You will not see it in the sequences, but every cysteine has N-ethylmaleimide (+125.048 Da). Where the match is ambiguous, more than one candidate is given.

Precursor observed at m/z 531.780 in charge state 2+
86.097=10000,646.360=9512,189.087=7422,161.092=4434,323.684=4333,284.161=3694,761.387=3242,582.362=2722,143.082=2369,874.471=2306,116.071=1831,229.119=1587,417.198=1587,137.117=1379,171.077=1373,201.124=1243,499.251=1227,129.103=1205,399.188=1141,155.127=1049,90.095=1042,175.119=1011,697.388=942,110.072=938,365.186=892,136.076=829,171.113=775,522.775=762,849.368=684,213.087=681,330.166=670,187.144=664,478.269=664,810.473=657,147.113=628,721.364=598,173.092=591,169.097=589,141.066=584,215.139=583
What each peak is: 147.11 = y1 | 365.19 = y3 | 478.27 = y4 | 646.36 = y6 | 323.68 = y6^2 | 761.39 = y7 | 874.47 = y8 | 189.09 = b2 | 417.20 = b4 | 129.10 = y1-H2O | 201.12 = y2-NH3 | 582.36 = y6-CH4SO | 697.39 = y7-CH4SO | 810.47 = y8-CH4SO | 171.08 = b2-H2O | 284.16 = b3-H2O | 399.19 = b4-H2O | 161.09 = a2 | 522.78 = parent-H2O^2 | 169.10 = int. PA | 187.14 = int. TL-CO | 213.09 = int. DP | 215.14 = int. TL | 229.12 = int. LD | 330.17 = int. TLD | 86.10 = immonium L/I
Likeliest peptide: STLDPALM(ox)AK (prob. 99%)
Modifications: oxidation on M8
Elemental formula: C45H79N11O16S
Monoisotopic mass: 1061.5427 Da
Share of listed intensity explained: 81%
Backbone bonds with an ion: 6 of 9
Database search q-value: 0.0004
Protein: Splicing factor 3A subunit 3 (noi, O46106)
Residues: 292-301
Measured neutral mass: 1061.545 Da
Order not fixed by the main ion series: S1-T2, P5-A6, M8-A9

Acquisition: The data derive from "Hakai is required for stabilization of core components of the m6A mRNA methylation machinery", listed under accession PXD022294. The sample was sourced from Drosophila melanogaster. Recorded for this sample: strain: S2R+; material: cells; silac mix: Hakai knockdown (heavy) vs lacZ control knockdown (light), forward. Digestion was done with trypsin. Peptides were fragmented with HCD and the spectra were recorded on Q Exactive Plus.